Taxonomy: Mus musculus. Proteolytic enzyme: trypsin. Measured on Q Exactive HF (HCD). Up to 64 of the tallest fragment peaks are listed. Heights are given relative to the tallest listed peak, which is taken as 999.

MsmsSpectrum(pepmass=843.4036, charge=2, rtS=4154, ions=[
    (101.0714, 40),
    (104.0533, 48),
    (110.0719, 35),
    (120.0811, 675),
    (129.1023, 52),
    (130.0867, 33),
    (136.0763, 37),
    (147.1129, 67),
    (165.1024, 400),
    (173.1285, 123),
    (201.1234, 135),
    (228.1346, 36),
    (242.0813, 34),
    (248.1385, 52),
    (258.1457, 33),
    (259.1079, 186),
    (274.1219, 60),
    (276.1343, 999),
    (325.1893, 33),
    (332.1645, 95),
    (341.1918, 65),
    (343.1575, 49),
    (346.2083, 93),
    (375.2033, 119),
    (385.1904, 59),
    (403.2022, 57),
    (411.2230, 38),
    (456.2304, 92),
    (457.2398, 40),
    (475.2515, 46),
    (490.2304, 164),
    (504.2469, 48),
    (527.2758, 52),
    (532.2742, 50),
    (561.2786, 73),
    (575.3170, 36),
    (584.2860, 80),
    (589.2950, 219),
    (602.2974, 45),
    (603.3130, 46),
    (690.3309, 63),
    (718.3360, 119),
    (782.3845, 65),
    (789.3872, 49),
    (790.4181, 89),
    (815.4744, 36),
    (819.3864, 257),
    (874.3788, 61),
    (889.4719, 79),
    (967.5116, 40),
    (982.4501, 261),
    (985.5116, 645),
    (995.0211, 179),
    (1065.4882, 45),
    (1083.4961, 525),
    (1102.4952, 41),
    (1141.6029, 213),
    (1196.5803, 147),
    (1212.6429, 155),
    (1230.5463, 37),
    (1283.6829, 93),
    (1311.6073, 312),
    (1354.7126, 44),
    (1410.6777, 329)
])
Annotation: 101.0714: immonium Q; 120.0811: immonium F; 129.1023: y1-H2O; 130.0867: y1-NH3; 136.0763: immonium Y; 147.1129: y1; 228.1346: internal QV; 248.1385: a2; 258.1457: y2-NH3; 259.1079: b2-NH3; 276.1343: b2; 346.2083: y3; 375.2033: b3; 457.2398: y4-H2O; 475.2515: y4; 490.2304: b4; 532.2742: y5; 575.3170: a5; 589.2950: y6; 603.3130: b5; 718.3360: y7; 819.3864: y8; 982.4501: y9; 1065.4882: y10-H2O; 1083.4961: y10; 1196.5803: y11; 1311.6073: y12; 1410.6777: y13
Best candidate: FQVDITYTEGGEAQK [very high]
Chemical formula: C74H112N18O27
Precursor mass error: -1.1 ppm
Explained intensity: 59%
Cleavages seen: 12 of 14
Protein match: Serine/threonine-protein kinase BRSK2 (Brsk2, Q69Z98)
Protein positions: 590-604
Taxon: Mus musculus
Precursor neutral mass: 1684.793 Da